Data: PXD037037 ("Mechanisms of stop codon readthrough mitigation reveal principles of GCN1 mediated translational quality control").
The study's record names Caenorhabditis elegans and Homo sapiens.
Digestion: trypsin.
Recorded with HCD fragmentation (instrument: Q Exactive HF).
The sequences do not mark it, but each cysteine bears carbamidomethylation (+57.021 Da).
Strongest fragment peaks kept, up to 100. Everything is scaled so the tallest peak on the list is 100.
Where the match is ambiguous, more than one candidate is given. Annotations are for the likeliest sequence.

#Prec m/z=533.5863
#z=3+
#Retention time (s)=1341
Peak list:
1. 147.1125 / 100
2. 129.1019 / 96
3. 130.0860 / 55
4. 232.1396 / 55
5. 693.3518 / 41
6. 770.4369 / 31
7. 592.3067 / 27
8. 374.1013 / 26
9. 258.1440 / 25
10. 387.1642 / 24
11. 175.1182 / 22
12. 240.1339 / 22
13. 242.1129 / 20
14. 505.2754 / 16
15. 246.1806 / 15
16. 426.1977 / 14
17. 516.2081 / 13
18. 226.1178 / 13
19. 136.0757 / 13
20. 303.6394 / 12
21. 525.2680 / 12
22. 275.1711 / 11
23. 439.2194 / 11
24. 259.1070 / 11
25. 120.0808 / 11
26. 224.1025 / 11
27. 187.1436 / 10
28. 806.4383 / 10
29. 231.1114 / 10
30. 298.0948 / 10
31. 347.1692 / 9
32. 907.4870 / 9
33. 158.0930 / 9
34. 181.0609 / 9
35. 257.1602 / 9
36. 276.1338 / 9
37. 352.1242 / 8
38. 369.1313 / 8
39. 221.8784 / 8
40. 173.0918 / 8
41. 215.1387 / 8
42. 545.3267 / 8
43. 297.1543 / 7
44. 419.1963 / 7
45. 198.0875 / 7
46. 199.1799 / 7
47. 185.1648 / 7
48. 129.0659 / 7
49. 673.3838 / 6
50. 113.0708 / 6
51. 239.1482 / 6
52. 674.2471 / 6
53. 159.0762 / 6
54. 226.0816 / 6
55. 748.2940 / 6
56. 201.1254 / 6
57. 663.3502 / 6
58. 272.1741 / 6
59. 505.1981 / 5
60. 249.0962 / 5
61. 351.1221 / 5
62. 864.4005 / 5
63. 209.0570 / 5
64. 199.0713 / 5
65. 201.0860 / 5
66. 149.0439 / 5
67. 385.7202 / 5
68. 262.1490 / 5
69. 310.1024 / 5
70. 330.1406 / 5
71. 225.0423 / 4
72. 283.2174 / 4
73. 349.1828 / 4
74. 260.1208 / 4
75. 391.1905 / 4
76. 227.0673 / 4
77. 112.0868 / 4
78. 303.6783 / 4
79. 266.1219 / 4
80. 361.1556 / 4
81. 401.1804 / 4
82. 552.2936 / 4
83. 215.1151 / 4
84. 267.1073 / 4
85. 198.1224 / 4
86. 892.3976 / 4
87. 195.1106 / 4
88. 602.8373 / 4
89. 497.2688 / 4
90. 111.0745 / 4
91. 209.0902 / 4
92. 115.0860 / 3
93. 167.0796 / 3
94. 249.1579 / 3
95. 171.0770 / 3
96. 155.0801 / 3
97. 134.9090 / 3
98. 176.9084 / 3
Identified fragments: y1 at 147.1125, y2 at 246.1806, y5 at 545.3267, y6 at 673.3838, y7 at 770.4369, y7++ at 385.7202, y8 at 907.4870, y1-H2O at 129.1019, y1-NH3 at 130.0860, b2-H2O at 226.0816, b2-NH3 at 227.0673, b3-NH3 at 374.1013, b6-H2O at 674.2471, int. PQA at 297.1543, int. PQAE at 426.1977, int. PQAEV at 525.2680
Sequences that fit:
1) QDM[Oxidation]ATEHPQAEVVK (prob. 90%)
Modifications: oxidation on M3
Bonds covered: 6 of 13
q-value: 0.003
Taxon: Homo sapiens
Measured neutral mass: 1597.737 Da